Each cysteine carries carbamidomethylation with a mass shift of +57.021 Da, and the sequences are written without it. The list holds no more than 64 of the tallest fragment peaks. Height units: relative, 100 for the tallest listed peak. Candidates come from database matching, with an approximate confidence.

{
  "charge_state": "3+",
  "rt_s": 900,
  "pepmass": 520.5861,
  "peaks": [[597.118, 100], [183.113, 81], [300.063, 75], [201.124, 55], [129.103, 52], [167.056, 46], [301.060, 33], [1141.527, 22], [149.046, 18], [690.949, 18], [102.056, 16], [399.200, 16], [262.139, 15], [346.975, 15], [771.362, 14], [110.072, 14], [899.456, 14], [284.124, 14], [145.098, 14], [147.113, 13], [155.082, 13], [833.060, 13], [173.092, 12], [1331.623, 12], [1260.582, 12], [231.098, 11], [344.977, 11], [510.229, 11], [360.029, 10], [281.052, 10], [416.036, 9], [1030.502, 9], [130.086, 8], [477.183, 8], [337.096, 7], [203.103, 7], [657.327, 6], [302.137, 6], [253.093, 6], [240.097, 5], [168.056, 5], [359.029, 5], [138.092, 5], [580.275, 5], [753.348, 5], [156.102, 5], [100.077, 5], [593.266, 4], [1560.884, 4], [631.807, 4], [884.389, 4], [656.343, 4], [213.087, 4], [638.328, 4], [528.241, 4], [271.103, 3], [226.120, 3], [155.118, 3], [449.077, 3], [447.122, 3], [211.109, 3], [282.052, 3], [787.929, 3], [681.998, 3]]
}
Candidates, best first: {"EVATEMKDKEHDK": 0.99}
PTMs: none | Elemental formula: C64H106N18O25S | Mass error: +4.3 ppm | Intensity explained: 35% | Bond coverage: 11 of 12 | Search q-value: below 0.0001 | Protein: Uncharacterized protein (FUT82_04685, A0A0B7GVT3) | Position in protein: 28-40 | Measured neutral mass: 1558.736 Da
Identified fragments: 102.056 = a1+; 110.072 = imm H; 129.103 = y1-H2O+; 130.086 = y1-NH3+; 147.113 = y1+; 201.124 = a2+; 211.109 = b2-H2O+; 262.139 = y2+; 284.124 = int. ATE-H2O; 302.137 = int. ATE; 399.200 = y3+; 510.229 = y4-H2O+; 528.241 = y4+; 580.275 = y9++; 638.328 = y5-H2O+; 656.343 = y5+; 753.348 = y6-H2O+; 771.362 = y6+; 899.456 = y7+; 1030.502 = y8+; 1141.527 = y9-H2O+; 1260.582 = y10+; 1331.623 = y11+

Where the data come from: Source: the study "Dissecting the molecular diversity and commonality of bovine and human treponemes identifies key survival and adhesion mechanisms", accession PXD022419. The sample: material: cell pellet. Protease: trypsin. The instrument was Q Exactive.